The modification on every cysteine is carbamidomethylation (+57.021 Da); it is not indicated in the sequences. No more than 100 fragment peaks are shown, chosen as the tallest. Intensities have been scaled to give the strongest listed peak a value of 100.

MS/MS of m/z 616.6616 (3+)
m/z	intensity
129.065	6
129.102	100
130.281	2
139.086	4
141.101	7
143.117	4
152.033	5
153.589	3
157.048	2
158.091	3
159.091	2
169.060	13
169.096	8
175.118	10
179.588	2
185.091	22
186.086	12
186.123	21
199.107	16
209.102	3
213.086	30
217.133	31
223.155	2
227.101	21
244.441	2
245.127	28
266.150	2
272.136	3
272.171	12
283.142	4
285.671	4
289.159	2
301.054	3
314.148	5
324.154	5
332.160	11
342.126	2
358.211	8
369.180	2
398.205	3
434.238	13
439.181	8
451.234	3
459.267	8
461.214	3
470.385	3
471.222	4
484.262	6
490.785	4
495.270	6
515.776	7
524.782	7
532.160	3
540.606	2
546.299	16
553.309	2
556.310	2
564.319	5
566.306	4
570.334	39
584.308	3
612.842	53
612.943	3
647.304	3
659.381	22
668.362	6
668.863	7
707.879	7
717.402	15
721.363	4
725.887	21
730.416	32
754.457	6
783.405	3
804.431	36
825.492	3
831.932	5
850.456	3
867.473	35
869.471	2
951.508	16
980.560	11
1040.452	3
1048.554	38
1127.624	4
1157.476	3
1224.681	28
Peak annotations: 175.12 (y1), 289.16 (y2), 459.27 (y4), 546.30 (y5), 659.38 (y6), 730.42 (y7), 867.47 (y8), 434.24 (y8++), 980.56 (y9), 490.79 (y9++), 1127.62 (y10), 564.32 (y10++), 1224.68 (y11), 612.84 (y11++), 725.89 (y13++), 783.41 (y14++), 831.93 (y15++), 186.12 (b2), 398.21 (b4), 158.09 (y1-NH3), 272.14 (y2-NH3), 850.46 (y8-NH3), 668.36 (y12-H2O++), 668.86 (y12-NH3++), 169.10 (b2-NH3), 266.15 (b3-NH3), 324.15 (internal PEP), 342.13 (internal DPE), 358.21 (internal PFL), 439.18 (internal PDPE), 471.22 (internal PEPF), 495.27 (internal PFLH), 566.31 (internal PFLHA), 584.31 (internal PEPFL), 721.36 (internal PEPFLH)
Candidate peptides:
- GKPDPEPFLHALSGLNR	firm, 99%
Modified residues: none
Precursor error: -3.2 ppm
Share of listed intensity explained: 39%
Bond coverage: 13 of 16
Protein: Putative beta-phosphoglucomutase (NITMOv2_1428, A0A0K2GA83)
Position in protein: 142-158
Precursor neutral mass: 1846.963 Da
Likely also present: GQPFSFPLGAGR (2+), giving 186.09 (b2), 570.33 (y6), 717.40 (y7), 804.43 (y8), 1048.55 (y10)

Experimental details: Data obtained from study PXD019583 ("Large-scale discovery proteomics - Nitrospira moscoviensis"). The specimen is from Nitrospira moscoviensis. Experimental condition: run type: fraction series; strain: M-1; genome: NZ_CP011801.1; material: cells; medium: NOB mineral salts medium with nitrite; setting: membrane bioreactor, steady state; extract: soluble protein fraction, high pH reversed-phase fractionated; fraction: high pH fraction 7. Digestion enzyme: trypsin. The instrument in this experiment was Q Exactive.